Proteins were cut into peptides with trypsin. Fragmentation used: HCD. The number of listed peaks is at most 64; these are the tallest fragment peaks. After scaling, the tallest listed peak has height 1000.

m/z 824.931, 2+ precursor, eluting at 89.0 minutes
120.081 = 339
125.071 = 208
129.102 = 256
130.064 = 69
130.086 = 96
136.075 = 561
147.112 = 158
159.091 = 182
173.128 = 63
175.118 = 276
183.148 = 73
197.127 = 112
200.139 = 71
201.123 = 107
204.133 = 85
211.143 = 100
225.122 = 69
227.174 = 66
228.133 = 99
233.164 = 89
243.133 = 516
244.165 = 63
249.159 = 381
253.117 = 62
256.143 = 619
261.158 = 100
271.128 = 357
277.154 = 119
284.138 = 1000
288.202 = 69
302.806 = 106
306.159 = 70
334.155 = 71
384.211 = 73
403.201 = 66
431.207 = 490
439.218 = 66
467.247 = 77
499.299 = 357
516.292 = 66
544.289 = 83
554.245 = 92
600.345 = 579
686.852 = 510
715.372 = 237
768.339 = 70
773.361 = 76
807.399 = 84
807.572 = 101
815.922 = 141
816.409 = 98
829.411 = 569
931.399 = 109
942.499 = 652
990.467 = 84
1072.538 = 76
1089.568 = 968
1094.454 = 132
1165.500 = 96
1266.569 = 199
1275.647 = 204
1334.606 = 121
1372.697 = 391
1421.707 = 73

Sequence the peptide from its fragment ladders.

Precursor neutral mass is 1647.847 Da (m/z 824.931, charge state 2+).

In the y series, reading runs from the C-terminus and begins at water plus a proton (19.018):
y1 175.118: +156.100 = R
y2 288.202: +113.084 = L/I
y4 499.299: +211.097 = a gap that could be N + P
y5 600.345: +101.046 = T
y6 715.372: +115.027 = D
y7 829.411: +114.039 = N
y8 942.499: +113.088 = L/I
y9 1089.568: +147.069 = F
y10 1275.647: +186.079 = W
y11 1372.697: +97.050 = P
Step from the last y ion to MH+: 276.16 = a gap that could be L/I + Y

So far the sequence reads <276.16>PWFLNDT<211.097>LR, with masses in place of the unread parts. Any L could be I.

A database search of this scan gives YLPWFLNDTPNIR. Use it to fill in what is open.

YL weighs 276.147, for the gap of 276.16.
PN weighs 211.096, for the gap of 211.097.
Its calculated mass is 1647.841 Da, and the precursor gives 1647.847.

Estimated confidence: 99%
Peak identities:
120.081	F immonium
136.075	Y immonium
159.091	W immonium
175.118	y1
183.148	internal LP-CO
200.139	internal LN-CO
211.143	internal LP
228.133	internal LN
233.164	internal FL-CO
249.159	a2
256.143	internal PW-CO
261.158	internal FL
277.154	b2
284.138	internal PW
288.202	y2
306.159	internal WF-CO
334.155	internal WF
431.207	internal PWF
499.299	y4
544.289	internal LPWF
600.345	y5
686.852	y11^2+
715.372	y6
773.361	internal PWFLND
815.922	parent-H2O^2+
816.409	parent-NH3^2+
829.411	y7
942.499	y8
1072.538	y9-NH3
1089.568	y9
1275.647	y10
1372.697	y11